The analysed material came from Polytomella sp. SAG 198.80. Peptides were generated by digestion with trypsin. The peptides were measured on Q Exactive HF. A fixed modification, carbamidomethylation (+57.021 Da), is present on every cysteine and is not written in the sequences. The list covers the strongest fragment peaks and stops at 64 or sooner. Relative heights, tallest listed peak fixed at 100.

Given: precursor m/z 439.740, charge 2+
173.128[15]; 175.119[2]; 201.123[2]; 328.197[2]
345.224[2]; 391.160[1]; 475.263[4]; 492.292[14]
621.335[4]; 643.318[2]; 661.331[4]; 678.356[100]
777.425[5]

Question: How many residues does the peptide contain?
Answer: 8 residues.

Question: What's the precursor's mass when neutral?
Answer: With 1.00728 as the proton mass, (m/z − 1.00728) × 2 = 877.465 Da.

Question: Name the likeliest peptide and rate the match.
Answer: TVGEFGLR
Conf.: firm

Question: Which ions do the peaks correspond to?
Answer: 173.13 is a2, 175.12 is y1, 201.12 is b2, 328.20 is y3-NH3, 345.22 is y3, 391.16 is internal-GEFG, 475.26 is y4-NH3, 492.29 is y4, 621.34 is y5, 661.33 is y6-NH3, 678.36 is y6, 777.43 is y7

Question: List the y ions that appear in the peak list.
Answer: y1, y3, y4, y5, y6 and y7.